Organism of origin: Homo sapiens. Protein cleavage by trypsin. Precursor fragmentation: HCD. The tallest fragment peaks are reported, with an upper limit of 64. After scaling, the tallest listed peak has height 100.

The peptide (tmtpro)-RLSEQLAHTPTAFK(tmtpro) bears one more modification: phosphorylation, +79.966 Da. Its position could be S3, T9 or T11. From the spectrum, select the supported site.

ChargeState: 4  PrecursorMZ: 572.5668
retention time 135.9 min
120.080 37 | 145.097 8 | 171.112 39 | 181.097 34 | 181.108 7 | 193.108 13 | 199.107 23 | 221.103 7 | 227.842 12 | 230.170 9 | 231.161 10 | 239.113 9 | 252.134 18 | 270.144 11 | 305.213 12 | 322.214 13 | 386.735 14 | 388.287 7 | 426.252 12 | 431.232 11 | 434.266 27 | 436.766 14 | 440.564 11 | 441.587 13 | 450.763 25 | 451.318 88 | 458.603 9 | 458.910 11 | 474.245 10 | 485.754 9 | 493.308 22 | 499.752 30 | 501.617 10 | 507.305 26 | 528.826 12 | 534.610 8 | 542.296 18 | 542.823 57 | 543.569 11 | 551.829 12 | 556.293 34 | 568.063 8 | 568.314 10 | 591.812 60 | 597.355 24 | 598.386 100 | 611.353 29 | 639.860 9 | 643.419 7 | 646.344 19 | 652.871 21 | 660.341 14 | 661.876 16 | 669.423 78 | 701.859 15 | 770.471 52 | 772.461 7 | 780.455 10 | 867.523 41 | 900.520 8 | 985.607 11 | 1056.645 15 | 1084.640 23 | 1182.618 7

(tmtpro)-RLS(ph)EQLAHTPTAFK(tmtpro), with S3 as the site. b5++ at 499.752, b6++ at 556.293 and b7++ at 591.812: consistent with S3, not with T9. Supporting ion data: b7++ at 591.812, y4 at 770.471 and y5 at 867.523. Fit: S3, not T11.

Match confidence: 0.99
Annotated peaks:
- 451.318: y1
- 598.386: y2
- 669.423: y3
- 770.471: y4
- 867.523: y5
- 434.266: y5++
- 231.161: b1++
- 499.752: b5++
- 556.293: b6++
- 1182.618: b7
- 591.812: b7++
- 660.341: b8++
- 440.564: b8+++
- 474.245: b9+++
- 643.419: b3-H3PO4
- 322.214: b3-H3PO4++
- 772.461: b4-H3PO4
- 386.735: b4-H3PO4++
- 900.520: b5-H3PO4
- 450.763: b5-H3PO4++
- 507.305: b6-H3PO4++
- 1084.640: b7-H3PO4
- 542.823: b7-H3PO4++
- 611.353: b8-H3PO4++
- 661.876: b9-H3PO4++
- 701.859: b9-H2O++
- 568.063: p-H2O++++
- 568.314: p-NH3++++
- 171.112: int TP-CO
- 181.097: int TP-H2O
- 199.107: int TP
- 221.103: int HT-H2O
- 239.113: int HT
- 252.134: int PTA-H2O
- 270.144: int PTA
- 120.080: imm. F
- 305.213: whole tag